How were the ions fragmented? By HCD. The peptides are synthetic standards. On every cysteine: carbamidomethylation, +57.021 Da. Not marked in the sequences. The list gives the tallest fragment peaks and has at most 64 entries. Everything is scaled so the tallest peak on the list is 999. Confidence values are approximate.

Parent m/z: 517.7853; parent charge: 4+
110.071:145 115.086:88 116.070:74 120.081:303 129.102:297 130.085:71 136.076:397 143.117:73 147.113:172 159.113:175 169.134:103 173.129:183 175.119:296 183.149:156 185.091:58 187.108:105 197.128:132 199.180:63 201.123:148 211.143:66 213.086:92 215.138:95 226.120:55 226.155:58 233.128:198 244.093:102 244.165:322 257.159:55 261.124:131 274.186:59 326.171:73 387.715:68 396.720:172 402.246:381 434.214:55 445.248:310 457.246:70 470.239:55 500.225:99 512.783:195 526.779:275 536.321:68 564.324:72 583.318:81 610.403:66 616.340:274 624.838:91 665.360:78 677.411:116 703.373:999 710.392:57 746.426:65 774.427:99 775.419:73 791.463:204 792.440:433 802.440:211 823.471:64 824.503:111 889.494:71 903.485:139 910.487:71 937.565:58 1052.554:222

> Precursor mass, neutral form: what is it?
It comes to 2067.112 Da, via (m/z − 1.00728) × 4.

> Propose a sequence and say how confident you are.
KGHQLLDPYLTVSVDQVR, firm

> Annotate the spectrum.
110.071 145 H immonium
115.086 88 unassigned
116.070 74 unassigned
120.081 303 unassigned
129.102 297 unassigned
130.085 71 unassigned
136.076 397 Y immonium
143.117 73 unassigned
147.113 172 unassigned
159.113 175 int. VS-CO
169.134 103 unassigned
173.129 183 int. TV-CO
175.119 296 y1
183.149 156 unassigned
185.091 58 int. DP-CO
187.108 105 int. VS
197.128 132 int. LT-H2O
199.180 63 unassigned
201.123 148 int. TV
211.143 66 unassigned
213.086 92 int. DP
215.138 95 int. LT
226.120 55 unassigned
226.155 58 unassigned
233.128 198 int. PY-CO
244.093 102 int. DQ
244.165 322 unassigned
257.159 55 y2-NH3
261.124 131 int. PY
274.186 59 y2
326.171 73 int. LDP
387.715 68 b7-H2O++
396.720 172 b7++
402.246 381 y3
434.214 55 b4-NH3
445.248 310 b8++
457.246 70 unassigned
470.239 55 unassigned
500.225 99 unassigned
512.783 195 unassigned
526.779 275 b9++
536.321 68 unassigned
564.324 72 b5
583.318 81 b10++
610.403 66 unassigned
616.340 274 y5
624.838 91 b11-H2O++
665.360 78 unassigned
677.411 116 b6
703.373 999 y6
710.392 57 unassigned
746.426 65 unassigned
774.427 99 b7-H2O
775.419 73 b7-NH3
791.463 204 unassigned
792.440 433 b7
802.440 211 y7
823.471 64 unassigned
824.503 111 unassigned
889.494 71 b8
903.485 139 y8
910.487 71 unassigned
937.565 58 unassigned
1052.554 222 b9

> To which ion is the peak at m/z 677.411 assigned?
That's b6 at m/z 677.411, in other words the first 6 residues (KGHQLL), charge 1+.